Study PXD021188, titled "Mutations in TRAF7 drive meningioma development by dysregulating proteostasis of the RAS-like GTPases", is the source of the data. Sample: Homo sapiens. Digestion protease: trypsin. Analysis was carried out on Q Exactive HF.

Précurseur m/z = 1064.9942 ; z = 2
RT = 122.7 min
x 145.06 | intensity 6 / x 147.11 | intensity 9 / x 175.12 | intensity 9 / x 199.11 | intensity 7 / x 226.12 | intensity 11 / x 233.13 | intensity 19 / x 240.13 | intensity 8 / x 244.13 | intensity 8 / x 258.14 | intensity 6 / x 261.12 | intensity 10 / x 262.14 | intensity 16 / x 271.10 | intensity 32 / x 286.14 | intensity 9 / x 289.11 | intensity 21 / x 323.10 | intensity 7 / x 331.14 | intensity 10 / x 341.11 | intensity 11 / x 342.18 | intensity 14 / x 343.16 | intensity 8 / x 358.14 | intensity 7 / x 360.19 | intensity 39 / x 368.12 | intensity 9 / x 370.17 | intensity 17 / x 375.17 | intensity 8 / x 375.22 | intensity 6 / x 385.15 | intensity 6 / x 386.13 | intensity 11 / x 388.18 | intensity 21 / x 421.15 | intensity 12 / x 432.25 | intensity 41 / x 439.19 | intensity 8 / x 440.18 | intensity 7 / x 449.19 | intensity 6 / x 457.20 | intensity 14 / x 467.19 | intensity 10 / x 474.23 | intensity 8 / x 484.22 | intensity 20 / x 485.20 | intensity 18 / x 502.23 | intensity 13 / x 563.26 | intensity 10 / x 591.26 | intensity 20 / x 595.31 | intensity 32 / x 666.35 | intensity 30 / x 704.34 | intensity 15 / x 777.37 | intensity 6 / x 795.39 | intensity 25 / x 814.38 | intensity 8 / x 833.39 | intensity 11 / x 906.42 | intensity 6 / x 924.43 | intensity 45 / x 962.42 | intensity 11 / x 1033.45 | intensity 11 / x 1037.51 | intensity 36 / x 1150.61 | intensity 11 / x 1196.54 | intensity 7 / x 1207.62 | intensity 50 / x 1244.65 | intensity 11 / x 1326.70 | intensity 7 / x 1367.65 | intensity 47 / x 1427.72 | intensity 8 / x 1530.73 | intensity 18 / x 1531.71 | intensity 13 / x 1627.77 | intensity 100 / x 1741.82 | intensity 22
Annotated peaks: {"y1 +K": 147.11, "y2 +D": 262.14, "y3 +L": 375.22, "y4 +G": 432.25, "y5 +Y": 595.31, "y6 +A": 666.35, "y7 +E": 795.39, "y8 +E": 924.43, "y9 +I": 1037.51, "y10 +L": 1150.61, "y11 +G": 1207.62, "y12 +C(cam)": 1367.65, "y14 +PY": 1627.77, "y14^2": 814.38, "y15 +N": 1741.82, "b2 +SG": 145.06, "b4 +SG": 289.11, "b5 +V": 388.18, "b6 +N": 502.23, "y2-H2O": 244.13, "y8-H2O": 906.42, "b4-H2O": 271.10, "b5-H2O": 370.17, "b6-H2O": 484.22, "b6-NH3": 485.20, "a5": 360.19, "a6": 474.23, "internal-PY-CO": 233.13, "internal-PY": 261.12, "internal-GLD": 286.14, "internal-C(cam)GL": 331.14, "internal-NPY": 375.17, "internal-PYC(cam)": 421.15, "internal-PYC(cam)GL": 591.26, "internal-PYC(cam)GLI": 704.34}
First choice: SGSGVNPYC(cam)GLIEEAYGLDK [very high]
Modifications: carbamidomethylation on C9; Chemical formula: C92H141N23O33S; Theoretical neutral mass: 2127.9783 Da; Cleavages seen: 16 of 19; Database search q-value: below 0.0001; Protein's organism: Homo sapiens; Neutral mass: 2127.974 Da